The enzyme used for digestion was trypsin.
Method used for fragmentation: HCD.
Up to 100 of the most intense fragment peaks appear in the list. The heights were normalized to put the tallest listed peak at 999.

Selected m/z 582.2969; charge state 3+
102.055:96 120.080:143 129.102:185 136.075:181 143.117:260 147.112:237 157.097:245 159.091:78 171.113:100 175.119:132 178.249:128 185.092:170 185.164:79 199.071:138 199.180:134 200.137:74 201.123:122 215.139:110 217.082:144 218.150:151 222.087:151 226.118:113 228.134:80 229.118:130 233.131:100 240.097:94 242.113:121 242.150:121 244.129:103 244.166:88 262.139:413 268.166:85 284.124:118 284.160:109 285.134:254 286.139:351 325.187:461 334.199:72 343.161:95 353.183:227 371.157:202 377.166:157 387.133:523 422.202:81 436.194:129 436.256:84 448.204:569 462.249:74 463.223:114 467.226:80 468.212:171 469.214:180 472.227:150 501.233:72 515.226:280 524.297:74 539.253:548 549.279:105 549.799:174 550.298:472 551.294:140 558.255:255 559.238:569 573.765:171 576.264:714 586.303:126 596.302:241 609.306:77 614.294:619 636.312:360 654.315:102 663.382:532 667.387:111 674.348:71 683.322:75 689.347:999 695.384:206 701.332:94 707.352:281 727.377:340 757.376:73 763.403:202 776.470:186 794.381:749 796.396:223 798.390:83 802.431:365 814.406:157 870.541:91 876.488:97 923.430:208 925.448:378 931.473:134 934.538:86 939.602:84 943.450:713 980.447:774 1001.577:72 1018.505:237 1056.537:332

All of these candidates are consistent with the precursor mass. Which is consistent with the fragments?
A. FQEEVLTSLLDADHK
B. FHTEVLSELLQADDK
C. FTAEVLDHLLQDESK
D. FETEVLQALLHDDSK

Choice B (FHTEVLSELLQADDK).

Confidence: confident
Peak assignments: 689.35 y6, 576.26 y5, 943.45 b8, 614.29 b5, 559.24 y5-NH3, 448.20 y4, 262.14 y2, 925.45 b8-H2O, 802.43 y7, 727.38 b6, 1056.54 b9, 515.23 b4, 558.26 y5-H2O, 285.13 b2, 147.11 y1, 1018.51 y9, 796.40 b7-H2O, 129.10 y1-H2O, 377.17 y3, 814.41 b7, 472.23 b8^2, 120.08 imm F, 931.47 y8, 463.22 b8-H2O^2, 244.13 y2-H2O, 102.06 imm E, 467.23 int(HTEV)